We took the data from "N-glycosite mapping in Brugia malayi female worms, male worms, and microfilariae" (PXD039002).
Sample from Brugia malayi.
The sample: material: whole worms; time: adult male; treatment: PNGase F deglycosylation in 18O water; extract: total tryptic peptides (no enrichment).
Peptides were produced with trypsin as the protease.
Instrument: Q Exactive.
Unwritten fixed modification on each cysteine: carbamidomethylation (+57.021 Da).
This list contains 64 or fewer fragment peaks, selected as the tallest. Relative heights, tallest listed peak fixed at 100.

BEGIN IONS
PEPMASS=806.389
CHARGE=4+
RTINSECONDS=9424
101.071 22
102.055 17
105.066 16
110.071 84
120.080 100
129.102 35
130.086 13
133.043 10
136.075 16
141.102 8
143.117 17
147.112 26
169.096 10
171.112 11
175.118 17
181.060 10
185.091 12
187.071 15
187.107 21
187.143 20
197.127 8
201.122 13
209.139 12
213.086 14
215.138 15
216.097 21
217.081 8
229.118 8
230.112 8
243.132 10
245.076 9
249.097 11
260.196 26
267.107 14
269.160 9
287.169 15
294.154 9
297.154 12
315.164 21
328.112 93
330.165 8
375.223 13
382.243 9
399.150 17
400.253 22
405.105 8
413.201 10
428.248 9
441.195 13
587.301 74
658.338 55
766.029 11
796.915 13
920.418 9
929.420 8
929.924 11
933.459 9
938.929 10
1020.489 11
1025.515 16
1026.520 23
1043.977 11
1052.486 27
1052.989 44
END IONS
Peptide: LGSGIGEITDTDEHYSVTIDVSQFAPDDLK, probability 0.90
Modifications: none; Explained intensity: 84%; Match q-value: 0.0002; Observed mass: 3221.527 Da; Residues the ladder does not order: L1-G2, S3-G4, G6-D20, Q23-F24, P26-D27
Fragment annotation:
ion	m/z
imm. Q	101.071
imm. E	102.055
imm. H	110.071
imm. F	120.080
y1-18	129.102
y1-17	130.086
imm. Y	136.075
int(AP-28)	141.102
a2	143.117
y1	147.112
int(AP)	169.096
b2	171.112
int(PD-28)	185.091
int(GE)	187.071
int(SV)	187.107
int(IT-28)	187.143
int(IT-18)	197.127
int(VT)	201.122
int(PD)	213.086
int(IT)	215.138
int(SQ)	216.097
int(TD)	217.081
int(ID)	229.118
int(EI)	243.132
int(DE)	245.076
int(EH-18)	249.097
y2	260.196
int(EH)	267.107
a4	287.169
y5^2	294.154
b4-18	297.154
b4	315.164
int(PDD)	328.112
int(ITD)	330.165
y3	375.223
int(APDD)	399.150
a5	400.253
b5	428.248
int(PDDL)	441.195
y5	587.301
y6	658.338
b18-18^2	929.420
b18-18^2+i	929.924
y8	933.459
y9	1020.489
b20^2	1052.486
b20^2+i	1052.989